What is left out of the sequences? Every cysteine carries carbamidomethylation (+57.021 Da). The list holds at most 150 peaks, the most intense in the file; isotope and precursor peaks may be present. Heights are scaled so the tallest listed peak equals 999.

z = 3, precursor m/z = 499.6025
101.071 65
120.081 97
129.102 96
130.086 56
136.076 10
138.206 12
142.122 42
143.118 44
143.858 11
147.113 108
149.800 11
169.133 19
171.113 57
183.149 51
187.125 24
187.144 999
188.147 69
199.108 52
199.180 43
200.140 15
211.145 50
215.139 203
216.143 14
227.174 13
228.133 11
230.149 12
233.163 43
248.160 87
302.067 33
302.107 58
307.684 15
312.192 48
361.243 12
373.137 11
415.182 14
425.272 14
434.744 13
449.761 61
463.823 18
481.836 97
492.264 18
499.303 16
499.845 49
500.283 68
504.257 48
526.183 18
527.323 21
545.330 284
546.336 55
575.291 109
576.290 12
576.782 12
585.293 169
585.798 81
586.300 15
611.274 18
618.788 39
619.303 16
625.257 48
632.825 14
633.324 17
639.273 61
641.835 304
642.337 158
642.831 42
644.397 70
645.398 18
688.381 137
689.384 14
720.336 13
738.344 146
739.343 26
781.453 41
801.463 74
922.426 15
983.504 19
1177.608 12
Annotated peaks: 147.11 [y1] | 248.16 [y2] | 361.24 [y3] | 545.33 [y5] | 644.40 [y6] | 781.45 [y7] | 434.74 [y8(2+)] | 983.50 [y9] | 492.26 [y9(2+)] | 585.29 [y11(2+)] | 641.84 [y12(2+)] | 215.14 [b2] | 129.10 [y1-H2O] | 130.09 [y1-NH3] | 230.15 [y2-H2O] | 527.32 [y5-H2O] | 576.78 [y11-NH3(2+)] | 632.83 [y12-H2O(2+)] | 633.32 [y12-NH3(2+)] | 187.14 [a2] | 143.12 [internal-LG-CO] | 171.11 [internal-LG] | 199.18 [internal-IL-CO] | 227.17 [internal-IL] | 415.18 [internal-LGED] | 188.15 [a2 13C] | 216.14 [b2 13C] | 546.34 [y5 13C] | 585.80 [y11(2+) 13C] | 586.30 [y11(2+) 13C2] | 642.34 [y12(2+) 13C] | 645.40 [y6 13C]
Rank 1: TILGEDSHVPSLTK (confidence 0.99)
Formula: C65H109N17O23 | Theoretical neutral mass: 1495.7882 Da | Precursor error: -1.7 ppm | Intensity explained: 63% | Source protein: Fatty acid-binding protein DegV (BSQ49_00415, A0A3S6QRF8) | Position in protein: 245-258 | Precursor neutral mass: 1495.786 Da
Probably mixed in: TPIIAGNWK, charge 2, m/z 500.29; its peaks: 199.11 [b2] | 312.19 [b3] | 504.26 [y4] | 575.29 [y5] | 688.38 [y6] | 801.46 [y7]

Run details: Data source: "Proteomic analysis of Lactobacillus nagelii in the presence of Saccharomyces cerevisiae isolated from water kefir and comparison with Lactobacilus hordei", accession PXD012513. Sample conditions: organism: Liquorilactobacillus hordei; strain: TMW 1.1822; material: whole culture cells; treatment: none (single culture); time: 10 hour; medium: water kefir medium. For digestion, trypsin was used. The fragmentation method was HCD, and the measurements were made on Q Exactive HF.